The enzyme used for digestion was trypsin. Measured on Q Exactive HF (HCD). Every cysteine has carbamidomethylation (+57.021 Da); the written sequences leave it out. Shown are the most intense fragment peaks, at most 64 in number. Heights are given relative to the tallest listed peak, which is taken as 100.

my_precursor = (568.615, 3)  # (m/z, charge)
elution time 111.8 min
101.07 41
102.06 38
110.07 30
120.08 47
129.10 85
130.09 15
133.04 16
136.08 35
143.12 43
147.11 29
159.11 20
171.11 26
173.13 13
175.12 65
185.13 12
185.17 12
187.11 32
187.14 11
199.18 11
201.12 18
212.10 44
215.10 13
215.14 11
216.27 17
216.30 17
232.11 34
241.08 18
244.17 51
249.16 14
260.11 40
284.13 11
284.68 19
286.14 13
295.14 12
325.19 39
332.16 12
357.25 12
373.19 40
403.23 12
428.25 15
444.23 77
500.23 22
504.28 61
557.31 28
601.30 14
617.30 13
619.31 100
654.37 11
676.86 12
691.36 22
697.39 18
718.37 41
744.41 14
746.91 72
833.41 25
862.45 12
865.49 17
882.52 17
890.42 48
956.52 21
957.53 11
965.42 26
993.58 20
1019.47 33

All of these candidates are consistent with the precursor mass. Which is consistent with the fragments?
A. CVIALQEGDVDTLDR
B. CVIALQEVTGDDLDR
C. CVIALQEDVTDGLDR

A: CVIALQEGDVDTLDR. Counting the matched b and y ions gives 12 for A, 8 for B and 8 for C.

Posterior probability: 99%
Peak labels:
175.12,y1 +R
403.23,y3 +LD
504.28,y4 +T
619.31,y5 +D
718.37,y6 +V
833.41,y7 +D
890.42,y8 +G
1019.47,y9 +E
260.11,b2 +CV
373.19,b3 +I
444.23,b4 +A
557.31,b5 +L
601.30,y5-18
133.04,a1
232.11,a2
101.07,Q immonium
102.06,E immonium